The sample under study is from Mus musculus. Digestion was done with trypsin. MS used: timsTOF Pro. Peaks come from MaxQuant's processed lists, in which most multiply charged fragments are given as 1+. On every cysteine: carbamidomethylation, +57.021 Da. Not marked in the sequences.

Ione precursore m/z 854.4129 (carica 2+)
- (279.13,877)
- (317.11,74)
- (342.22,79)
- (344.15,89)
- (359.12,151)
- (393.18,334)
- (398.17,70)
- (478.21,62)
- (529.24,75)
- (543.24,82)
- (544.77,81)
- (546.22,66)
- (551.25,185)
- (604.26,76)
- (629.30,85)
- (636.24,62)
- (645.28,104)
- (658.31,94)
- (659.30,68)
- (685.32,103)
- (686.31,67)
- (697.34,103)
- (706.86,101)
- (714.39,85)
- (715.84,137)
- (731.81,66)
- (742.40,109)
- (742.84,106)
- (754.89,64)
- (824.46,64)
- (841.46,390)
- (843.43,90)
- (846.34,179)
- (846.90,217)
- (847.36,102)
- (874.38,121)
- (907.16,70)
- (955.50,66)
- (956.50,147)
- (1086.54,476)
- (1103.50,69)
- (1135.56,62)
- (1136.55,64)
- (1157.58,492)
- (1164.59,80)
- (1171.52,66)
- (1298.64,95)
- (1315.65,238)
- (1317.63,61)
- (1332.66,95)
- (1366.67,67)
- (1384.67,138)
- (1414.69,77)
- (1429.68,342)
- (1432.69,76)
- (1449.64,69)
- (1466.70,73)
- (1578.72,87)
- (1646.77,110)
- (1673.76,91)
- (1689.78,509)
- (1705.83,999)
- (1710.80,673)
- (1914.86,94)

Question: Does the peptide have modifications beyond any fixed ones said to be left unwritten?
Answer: Nope.

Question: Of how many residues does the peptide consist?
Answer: Peptide length = 15 residues.

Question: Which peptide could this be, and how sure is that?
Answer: IVQTYHVNMAGTNPY 99%

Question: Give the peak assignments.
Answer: y2 (279.13); y3 (393.18); y10-H2O++ (543.24); y5 (551.25); a6 (714.39); b6 (742.40); b7 (841.46); b8 (955.50); b9 (1086.54); y10 (1103.50); b10 (1157.58); b12-NH3 (1298.64); b12 (1315.65); b13 (1429.68)

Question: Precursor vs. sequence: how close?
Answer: m/z calculated: 854.4116. Resulting error: +1.5 ppm.

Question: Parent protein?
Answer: Alpha-actinin-1 (Actn1, Q7TPR4), residues 578 to 592.